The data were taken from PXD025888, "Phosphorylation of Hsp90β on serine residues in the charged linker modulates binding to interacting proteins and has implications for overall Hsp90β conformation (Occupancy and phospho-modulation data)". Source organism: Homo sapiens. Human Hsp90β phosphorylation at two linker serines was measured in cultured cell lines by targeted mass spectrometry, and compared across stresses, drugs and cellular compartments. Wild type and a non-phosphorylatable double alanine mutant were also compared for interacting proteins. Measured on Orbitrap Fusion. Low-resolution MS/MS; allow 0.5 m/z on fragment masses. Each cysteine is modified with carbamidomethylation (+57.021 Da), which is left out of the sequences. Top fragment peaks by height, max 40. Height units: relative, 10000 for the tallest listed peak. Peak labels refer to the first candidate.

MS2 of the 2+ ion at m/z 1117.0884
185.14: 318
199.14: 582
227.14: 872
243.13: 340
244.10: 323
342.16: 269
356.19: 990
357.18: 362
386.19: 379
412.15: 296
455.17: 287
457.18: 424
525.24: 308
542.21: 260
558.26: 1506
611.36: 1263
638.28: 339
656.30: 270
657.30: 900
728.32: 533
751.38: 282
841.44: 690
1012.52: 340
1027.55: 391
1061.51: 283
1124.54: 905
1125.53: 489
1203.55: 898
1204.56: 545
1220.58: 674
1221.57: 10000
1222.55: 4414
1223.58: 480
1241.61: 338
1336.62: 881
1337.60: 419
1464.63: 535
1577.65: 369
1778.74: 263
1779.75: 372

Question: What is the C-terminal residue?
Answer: Arginine [R].

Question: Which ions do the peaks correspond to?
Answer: 185.14 y1 +R(+10); 386.19 y3 +NS; 457.18 y4 +A; 558.26 y5 +T; 657.30 y6 +V; 728.32 y7 +A; 841.44 y8 +L; 1027.55 y10 +GE; 1124.54 y11 +P; 1221.57 y12 +P; 611.36 y12²⁺; 1336.62 y13 +D; 1464.63 y14 +Q; 1577.65 y15 +L; 1778.74 y18 +GGS; 227.14 b2 +IL; 356.19 b3 +E; 455.17 b4 +V; 656.30 b7 +GGS; 1012.52 b10 +LQD; 1203.55 y12-H2O; 638.28 b7-H2O; 751.38 b8-H2O; 199.14 a2; 1125.53 y11 iso1; 1222.55 y12 iso1; 1337.60 y13 iso1

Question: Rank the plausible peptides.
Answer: ILEVGGSLQDPPGELAVTANSR(+10) 99%

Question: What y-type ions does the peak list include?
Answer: y1, y3, y4, y5, y6, y7, y8, y10, y11, y12, y13, y14, y15 and y18.

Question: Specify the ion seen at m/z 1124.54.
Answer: The m/z 1124.54 peak is y11, meaning the last 11 residues (PGELAVTANSR), charge 1+.

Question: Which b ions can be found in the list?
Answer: b2, b3, b4, b7 and b10.

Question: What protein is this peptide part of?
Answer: Protein unc-45 homolog A (UNC45A, Q9H3U1), residues 347 to 368.